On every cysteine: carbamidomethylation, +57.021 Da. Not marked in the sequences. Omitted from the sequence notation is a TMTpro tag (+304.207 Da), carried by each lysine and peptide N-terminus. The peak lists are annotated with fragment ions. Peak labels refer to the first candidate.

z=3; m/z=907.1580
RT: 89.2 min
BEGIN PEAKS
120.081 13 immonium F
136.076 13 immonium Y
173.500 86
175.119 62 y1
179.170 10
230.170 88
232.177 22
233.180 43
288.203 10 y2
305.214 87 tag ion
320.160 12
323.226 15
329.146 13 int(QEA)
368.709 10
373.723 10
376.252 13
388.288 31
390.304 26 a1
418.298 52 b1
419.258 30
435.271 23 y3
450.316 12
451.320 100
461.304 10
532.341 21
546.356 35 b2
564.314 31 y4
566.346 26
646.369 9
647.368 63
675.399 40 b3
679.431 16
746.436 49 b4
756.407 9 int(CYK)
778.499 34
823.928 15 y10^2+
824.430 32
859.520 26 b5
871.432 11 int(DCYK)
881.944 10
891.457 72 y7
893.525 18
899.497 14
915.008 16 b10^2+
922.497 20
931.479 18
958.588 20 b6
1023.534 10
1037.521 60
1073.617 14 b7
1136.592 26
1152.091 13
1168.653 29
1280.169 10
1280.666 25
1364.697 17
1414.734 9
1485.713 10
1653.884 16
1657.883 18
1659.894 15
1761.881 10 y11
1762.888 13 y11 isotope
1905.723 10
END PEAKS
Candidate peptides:
* LQEALVDCYKPTEEFIR (prob. 0.99)
Molecular formula: C110[13C]14H197N25[15N]4O36S | Mass error: -1.0 ppm | Explained intensity: 39% | Source protein: Protein phosphatase 1 regulatory subunit 14C (Ppp1r14c, Q8R4R9) | Organism: Rattus norvegicus | Precursor neutral mass: 2718.452 Da | Residues whose order the peaks leave open: C8-K10, P11-E13
Likely co-fragmented peptide: NLDFQDVLDK (2+), giving y1 at 451.320; b2 at 532.341; y2 at 566.346; b3 at 647.368; y3 at 679.431; y4 at 778.499; y5 at 893.525; b5 at 922.497; b6 at 1037.521; b7 at 1136.592; y7 at 1168.653; b9 at 1364.697

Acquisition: Sampled organism(s): Rattus norvegicus. Conditions of this sample: material: whole brain. The proteins underwent trypsin digestion. Mass spectrometer: Orbitrap Fusion. Fragmentation method: HCD.